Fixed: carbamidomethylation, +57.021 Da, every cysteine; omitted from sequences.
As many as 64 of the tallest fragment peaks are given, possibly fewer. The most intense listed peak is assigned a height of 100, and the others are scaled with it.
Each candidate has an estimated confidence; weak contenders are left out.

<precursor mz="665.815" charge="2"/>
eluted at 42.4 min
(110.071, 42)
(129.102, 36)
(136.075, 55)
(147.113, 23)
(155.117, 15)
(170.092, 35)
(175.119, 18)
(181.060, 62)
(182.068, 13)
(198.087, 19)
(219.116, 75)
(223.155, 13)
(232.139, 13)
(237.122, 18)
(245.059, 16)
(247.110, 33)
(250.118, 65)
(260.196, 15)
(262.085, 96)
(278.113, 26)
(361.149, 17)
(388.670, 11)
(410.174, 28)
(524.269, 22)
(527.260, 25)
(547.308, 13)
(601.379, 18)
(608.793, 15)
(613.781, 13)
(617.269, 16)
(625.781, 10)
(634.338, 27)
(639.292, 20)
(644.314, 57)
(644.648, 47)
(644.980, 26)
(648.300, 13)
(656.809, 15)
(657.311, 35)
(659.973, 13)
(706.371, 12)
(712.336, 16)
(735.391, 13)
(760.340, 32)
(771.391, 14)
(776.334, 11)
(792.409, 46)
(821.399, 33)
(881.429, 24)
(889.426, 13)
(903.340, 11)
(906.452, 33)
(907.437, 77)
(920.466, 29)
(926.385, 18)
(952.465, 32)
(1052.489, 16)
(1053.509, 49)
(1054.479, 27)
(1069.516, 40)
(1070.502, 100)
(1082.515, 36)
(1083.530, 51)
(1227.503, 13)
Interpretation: NFYNGTSGTELK [secure, 99%]
Modified residues: none; Molecular formula: C58H87N15O21; Calculated monoisotopic mass: 1329.6201 Da; Bonds covered: 9 of 11; Observed mass: 1329.615 Da; Residues whose order the peaks leave open: G8-E10
Matched peaks: 136.075 immonium Y | 792.409 y8 | 1069.516 y10 | 129.102 y1-H2O | 906.452 y9 | 634.338 y6 | 147.113 y1 | 1052.489 y10-NH3 | 608.793 y11++ | 656.809 precursor-H2O++ | 260.196 y2 | 735.391 y7 | 889.426 y9-NH3 | 547.308 y5

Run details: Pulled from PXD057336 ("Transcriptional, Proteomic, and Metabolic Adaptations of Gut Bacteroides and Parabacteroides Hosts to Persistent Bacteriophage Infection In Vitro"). The digest was prepared with trypsin. The mass spectrometer used was Orbitrap Exploris 480, with HCD as the fragmentation method.